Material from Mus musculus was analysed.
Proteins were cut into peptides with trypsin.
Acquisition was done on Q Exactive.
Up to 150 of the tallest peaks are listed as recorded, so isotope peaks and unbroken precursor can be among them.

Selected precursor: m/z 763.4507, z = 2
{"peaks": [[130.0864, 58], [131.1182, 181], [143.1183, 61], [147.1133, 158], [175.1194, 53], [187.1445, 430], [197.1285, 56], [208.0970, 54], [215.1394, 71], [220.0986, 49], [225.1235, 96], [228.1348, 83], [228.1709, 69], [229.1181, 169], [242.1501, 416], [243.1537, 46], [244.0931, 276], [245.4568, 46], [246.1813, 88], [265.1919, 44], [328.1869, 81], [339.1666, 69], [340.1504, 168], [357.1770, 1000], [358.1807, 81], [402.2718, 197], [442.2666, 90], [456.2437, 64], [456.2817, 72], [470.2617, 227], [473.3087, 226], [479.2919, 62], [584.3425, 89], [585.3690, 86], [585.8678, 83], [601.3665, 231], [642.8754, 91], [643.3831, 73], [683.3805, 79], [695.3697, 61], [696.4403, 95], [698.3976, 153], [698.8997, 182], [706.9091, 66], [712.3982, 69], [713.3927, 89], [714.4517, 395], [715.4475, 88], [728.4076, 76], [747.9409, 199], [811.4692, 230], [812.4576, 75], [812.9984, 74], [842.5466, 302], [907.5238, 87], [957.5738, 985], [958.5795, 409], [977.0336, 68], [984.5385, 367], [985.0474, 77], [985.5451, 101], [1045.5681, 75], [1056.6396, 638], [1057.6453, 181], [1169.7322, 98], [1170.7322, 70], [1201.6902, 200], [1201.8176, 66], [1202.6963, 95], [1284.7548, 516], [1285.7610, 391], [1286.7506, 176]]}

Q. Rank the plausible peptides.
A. LQDLVDKLQAK[Formyl]VK
Est. probability: 90%

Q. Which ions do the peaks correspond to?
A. 130.0864 (y1-NH3) | 147.1133 (y1) | 225.1235 (b2-NH3) | 228.1348 (AK[Formyl] internal) | 228.1709 (y2-H2O) | 229.1181 (DL internal) | 242.1501 (b2) | 243.1537 (b2+i) | 244.0931 (QD internal) | 246.1813 (y2) | 328.1869 (DLV internal) | 339.1666 (b3-H2O) | 340.1504 (b3-NH3) | 357.1770 (b3) | 358.1807 (b3+i) | 402.2718 (y3) | 442.2666 (a4) | 456.2437 (QDLV internal) | 456.2817 (y4-NH3) | 470.2617 (b4) | 473.3087 (y4) | 479.2919 (y8^2) | 584.3425 (y5-NH3) | 585.3690 (y10^2) | 585.8678 (y10^2+i) | 601.3665 (y5) | 642.8754 (y11^2) | 643.3831 (y11^2+i) | 698.3976 (y12-NH3^2) | 698.8997 (y12-NH3^2+i) | 706.9091 (y12^2) | 714.4517 (y6) | 812.4576 (b7) | 842.5466 (y7) | 907.5238 (b8-H2O) | 957.5738 (y8) | 958.5795 (y8+i) | 1056.6396 (y9) | 1057.6453 (y9+i) | 1169.7322 (y10) | 1170.7322 (y10+i) | 1284.7548 (y11) | 1285.7610 (y11+i)

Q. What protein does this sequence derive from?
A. Myosin-2 (Myh2, G3UW82), residues 1871 to 1883; the same sequence is also encoded elsewhere (other genes: 2).